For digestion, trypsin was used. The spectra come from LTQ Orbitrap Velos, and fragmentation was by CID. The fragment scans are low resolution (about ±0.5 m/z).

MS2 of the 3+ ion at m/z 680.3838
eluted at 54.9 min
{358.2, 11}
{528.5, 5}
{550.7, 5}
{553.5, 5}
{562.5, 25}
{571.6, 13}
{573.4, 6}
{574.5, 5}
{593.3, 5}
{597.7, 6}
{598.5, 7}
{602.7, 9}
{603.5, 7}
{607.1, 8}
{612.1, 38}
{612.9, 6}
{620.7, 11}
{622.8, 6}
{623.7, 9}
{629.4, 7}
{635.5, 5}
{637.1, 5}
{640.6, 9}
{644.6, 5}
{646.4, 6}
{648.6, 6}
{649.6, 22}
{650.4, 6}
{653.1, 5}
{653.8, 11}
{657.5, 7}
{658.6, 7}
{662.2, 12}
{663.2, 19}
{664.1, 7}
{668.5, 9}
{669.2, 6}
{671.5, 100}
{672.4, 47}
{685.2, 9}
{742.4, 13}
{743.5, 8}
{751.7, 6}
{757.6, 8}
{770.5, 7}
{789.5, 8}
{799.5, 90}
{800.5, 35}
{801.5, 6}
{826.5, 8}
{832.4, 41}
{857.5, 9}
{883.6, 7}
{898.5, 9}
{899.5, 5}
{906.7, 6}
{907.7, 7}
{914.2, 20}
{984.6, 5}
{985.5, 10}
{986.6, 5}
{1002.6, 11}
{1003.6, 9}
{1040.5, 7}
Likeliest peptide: VLLVDKDGSITVGAPAVEGAK (prob. 90%)
Mods: none
Monoisotopic mass: 2038.1310 Da
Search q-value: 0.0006
Precursor neutral mass: 2038.130 Da
Ion assignments:
ion	m/z
b11-H2O^2+	562.5
b11^2+	571.6
b12-H2O^2+	612.1
b13-H2O^2+ or a6	640.6
b13^2+	649.6
b6	668.5
y7	671.5
y7 isotope	672.4
b14^2+	685.2
y8	742.4
y8 isotope	743.5
y9	799.5
y9 isotope	800.5
y18^2+	857.5
y10	898.5
y19^2+	914.2
b10	1040.5